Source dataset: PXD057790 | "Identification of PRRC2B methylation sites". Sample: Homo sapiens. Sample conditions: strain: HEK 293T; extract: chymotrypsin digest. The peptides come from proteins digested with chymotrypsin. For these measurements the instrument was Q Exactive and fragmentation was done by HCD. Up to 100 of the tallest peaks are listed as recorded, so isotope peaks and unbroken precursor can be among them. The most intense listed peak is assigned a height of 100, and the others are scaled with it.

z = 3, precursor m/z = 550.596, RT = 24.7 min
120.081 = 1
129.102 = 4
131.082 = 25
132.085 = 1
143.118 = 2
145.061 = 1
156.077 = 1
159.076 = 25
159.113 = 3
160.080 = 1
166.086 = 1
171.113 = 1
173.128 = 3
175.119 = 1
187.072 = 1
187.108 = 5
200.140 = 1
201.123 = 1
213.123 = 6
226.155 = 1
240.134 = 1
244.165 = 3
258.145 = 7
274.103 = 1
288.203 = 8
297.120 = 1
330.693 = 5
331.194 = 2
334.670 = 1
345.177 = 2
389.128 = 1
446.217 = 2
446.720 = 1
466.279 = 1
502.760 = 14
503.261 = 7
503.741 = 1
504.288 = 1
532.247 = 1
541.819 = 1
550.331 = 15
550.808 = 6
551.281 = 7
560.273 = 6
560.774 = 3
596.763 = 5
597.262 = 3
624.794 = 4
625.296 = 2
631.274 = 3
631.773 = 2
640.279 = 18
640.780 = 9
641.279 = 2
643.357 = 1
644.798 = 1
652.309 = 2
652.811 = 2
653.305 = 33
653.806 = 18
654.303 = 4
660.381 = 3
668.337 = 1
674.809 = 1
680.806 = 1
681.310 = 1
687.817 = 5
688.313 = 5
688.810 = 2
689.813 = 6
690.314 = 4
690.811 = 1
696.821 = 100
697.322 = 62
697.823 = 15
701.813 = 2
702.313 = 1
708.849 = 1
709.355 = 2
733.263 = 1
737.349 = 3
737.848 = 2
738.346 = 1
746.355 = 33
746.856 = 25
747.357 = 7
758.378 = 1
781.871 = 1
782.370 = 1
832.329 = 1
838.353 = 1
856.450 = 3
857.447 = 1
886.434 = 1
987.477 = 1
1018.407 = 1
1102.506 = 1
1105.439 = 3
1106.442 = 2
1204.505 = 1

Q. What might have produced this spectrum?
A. SAVSGEDTQDRTDRL
Confidence in the match: 99%

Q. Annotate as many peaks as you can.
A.
a2	131.08
a2+i	132.09
int. AV-CO	143.12
int. SG	145.06
b2	159.08
int. VS-CO	159.11
b2+i	160.08
int. AV	171.11
int. GE	187.07
int. VS	187.11
b3-H2O	240.13
b3	258.15
int. SGE	274.10
y2	288.20
y5²⁺	330.69
y5²⁺+i	331.19
b4	345.18
int. SGED	389.13
y8²⁺	502.76
y8²⁺+i	503.26
y9²⁺	560.27
y9²⁺+i	560.77
y10²⁺	624.79
y10²⁺+i	625.30
y5-NH3	643.36
y11-NH3²⁺	644.80
y11²⁺	653.31
y11²⁺+i	653.81
y11²⁺+2i	654.30
y5	660.38
y12-H2O²⁺	687.82
y12-H2O²⁺+i	688.31
y12-H2O²⁺+2i	688.81
y12²⁺	696.82
y12²⁺+i	697.32
y12²⁺+2i	697.82
y13-H2O²⁺	737.35
y13-H2O²⁺+i	737.85
y13-H2O²⁺+2i	738.35
y13²⁺	746.36
y13²⁺+i	746.86
y13²⁺+2i	747.36
y6-NH3	758.38
y14²⁺	781.87
y14²⁺+i	782.37
y7-NH3	886.43
y8-NH3	987.48
y9-NH3	1102.51

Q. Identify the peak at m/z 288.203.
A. At m/z 288.203: y2, corresponding to the last 2 residues (RL), charge 1+.

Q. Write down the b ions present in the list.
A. b2, b3 and b4.